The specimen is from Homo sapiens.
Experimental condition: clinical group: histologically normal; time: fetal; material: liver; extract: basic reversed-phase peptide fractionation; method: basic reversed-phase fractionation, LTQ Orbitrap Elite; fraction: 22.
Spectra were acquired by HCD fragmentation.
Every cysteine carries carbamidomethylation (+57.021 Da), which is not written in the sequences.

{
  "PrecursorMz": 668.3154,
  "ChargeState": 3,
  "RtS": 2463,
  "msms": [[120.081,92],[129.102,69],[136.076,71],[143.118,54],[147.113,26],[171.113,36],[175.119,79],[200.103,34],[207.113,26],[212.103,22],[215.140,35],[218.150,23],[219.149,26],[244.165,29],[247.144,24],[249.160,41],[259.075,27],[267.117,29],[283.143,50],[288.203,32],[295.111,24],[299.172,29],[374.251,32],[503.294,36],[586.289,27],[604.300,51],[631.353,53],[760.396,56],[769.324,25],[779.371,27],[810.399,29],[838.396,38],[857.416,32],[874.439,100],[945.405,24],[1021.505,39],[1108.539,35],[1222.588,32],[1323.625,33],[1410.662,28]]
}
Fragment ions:
y1 +R: 175.119
y3 +AK: 374.251
y4 +E: 503.294
y5 +Q: 631.353
y6 +E: 760.396
y7 +N: 874.439
y8 +F: 1021.505
y9 +S: 1108.539
y10 +N: 1222.588
y11 +T: 1323.625
y12 +S: 1410.662
y13++ +F: 779.371
b2 +VA: 171.113
b3 +Q: 299.172
y7-NH3: 857.416
a2: 143.118
int(AQ): 200.103
int(M(ox)F-CO): 267.117
int(M(ox)F): 295.111
immonium F: 120.081
Call: VAQM(ox)FSTNSFNEQEAKR
Probability: 0.99
Mods: oxidation on M4
Chemical formula: C84H131N25O30S
Bonds covered: 14 of 16
From protein: Exportin-7 (XPO7, Q9UIA9)
Position in protein: 701-717
Neutral mass: 2001.924 Da